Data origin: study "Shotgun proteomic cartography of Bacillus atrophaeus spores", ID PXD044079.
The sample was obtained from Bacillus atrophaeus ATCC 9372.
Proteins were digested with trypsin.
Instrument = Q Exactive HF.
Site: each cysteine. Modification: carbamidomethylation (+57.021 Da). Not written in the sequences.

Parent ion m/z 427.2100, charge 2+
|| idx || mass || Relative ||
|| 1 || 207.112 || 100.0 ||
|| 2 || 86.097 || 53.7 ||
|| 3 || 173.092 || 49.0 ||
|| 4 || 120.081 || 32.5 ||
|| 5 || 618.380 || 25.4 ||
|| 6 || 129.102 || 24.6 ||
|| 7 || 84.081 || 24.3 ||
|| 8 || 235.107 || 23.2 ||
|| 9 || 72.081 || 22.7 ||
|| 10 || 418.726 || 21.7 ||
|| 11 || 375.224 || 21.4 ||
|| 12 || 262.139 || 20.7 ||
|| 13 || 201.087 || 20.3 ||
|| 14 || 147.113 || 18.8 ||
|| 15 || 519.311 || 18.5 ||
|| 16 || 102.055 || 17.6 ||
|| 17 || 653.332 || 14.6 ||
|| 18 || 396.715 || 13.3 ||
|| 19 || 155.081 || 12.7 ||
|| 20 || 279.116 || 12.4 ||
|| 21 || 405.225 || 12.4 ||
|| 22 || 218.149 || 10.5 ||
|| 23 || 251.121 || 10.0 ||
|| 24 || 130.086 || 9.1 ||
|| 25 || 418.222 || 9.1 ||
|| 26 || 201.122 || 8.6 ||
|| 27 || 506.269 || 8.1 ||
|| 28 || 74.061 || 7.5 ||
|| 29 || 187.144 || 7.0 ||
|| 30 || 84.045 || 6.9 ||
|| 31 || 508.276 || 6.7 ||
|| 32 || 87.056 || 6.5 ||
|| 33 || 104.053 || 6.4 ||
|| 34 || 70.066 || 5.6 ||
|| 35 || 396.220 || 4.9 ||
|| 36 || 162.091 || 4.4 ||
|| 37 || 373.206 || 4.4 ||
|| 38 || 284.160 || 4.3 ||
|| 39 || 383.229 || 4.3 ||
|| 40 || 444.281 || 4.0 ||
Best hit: AEFMLDK - confident
Chemical formula: C38H60N8O12S; Calculated mass: 852.4051 Da; Error: +0.4 ppm; Cleavages seen: 4 of 6; Taxon: Bacillus atrophaeus; Measured neutral mass: 852.405 Da
Annotated peaks: Imm-E-18 (84.045) | Imm-K-17 (84.081) | Imm-L/I (86.097) | Imm-E (102.055) | Imm-M (104.053) | Imm-F (120.081) | y(1)-18 (129.102) | y(1)-17 (130.086) | y(1) (147.113) | a(2) (173.092) | b(2) (201.087) | y(2) (262.139) | y(3) (375.224) | y(5) (653.332)